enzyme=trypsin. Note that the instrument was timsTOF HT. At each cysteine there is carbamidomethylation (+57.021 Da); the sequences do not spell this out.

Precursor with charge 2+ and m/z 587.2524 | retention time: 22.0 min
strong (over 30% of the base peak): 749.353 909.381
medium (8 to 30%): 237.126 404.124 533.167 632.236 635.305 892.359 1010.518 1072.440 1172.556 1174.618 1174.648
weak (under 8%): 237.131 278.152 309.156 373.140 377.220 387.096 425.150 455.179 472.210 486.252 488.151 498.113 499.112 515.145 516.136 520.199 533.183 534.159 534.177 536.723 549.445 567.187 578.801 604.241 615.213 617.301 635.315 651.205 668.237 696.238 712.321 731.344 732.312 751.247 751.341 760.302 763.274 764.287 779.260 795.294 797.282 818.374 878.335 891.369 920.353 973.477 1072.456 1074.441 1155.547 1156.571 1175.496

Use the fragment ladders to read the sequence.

Taking the precursor at m/z 587.2524 with its charge of 2+, we get a neutral mass of 1172.490 Da.

y ions read from the C-terminal end; the starting point is water plus a proton (19.018):
y2 278.152: +259.134 = a gap consistent with K + M
y3 377.220: +99.068 = V
y5 635.305: +258.085 = a gap consistent with E + E
y6 749.353: +114.048 = N
y7 909.381: +160.028 = C(+57.02)
y8 1072.440: +163.059 = Y
The gap from the last y ion to the whole peptide (MH+) is 101.06, which corresponds to T

The b ladder begins at 1.007 (a proton) and is read from the N-terminus:
b? 425.150: +424.143 = an open gap
b? 668.237: +243.087 = a gap consistent with D + Q, or E + N, or G + W
b? 797.282: +129.045 = E
Subtract the last b ion from the whole peptide (MH+, less water): 358.20 = an open gap

Across the two ladders, b 668.237 to the complement of y 635.305: 129.04 = E

From these steps alone: TYCNEEV(259.134 Da).

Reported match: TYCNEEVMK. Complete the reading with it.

- MK: calculated 259.135, observed 259.134
Calculated mass 1172.484 Da; observed 1172.490 Da.

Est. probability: 99%
Fragment ions: 909.381 y7, 749.353 y6, 533.167 internal CNEE, 404.124 internal CNE, 237.126 a2, 1072.440 y8, 635.305 y5, 892.359 y7-NH3, 377.220 y3, 278.152 y2, 567.187 internal YCNE, 536.723 y8++, 891.369 y7-H2O, 617.301 y5-H2O, 779.260 b6-H2O, 651.205 b5-NH3, 731.344 y6-H2O, 425.150 b3, 797.282 b6, 732.312 y6-NH3, 668.237 b5, 309.156 y5-H2O++, 878.335 b7-H2O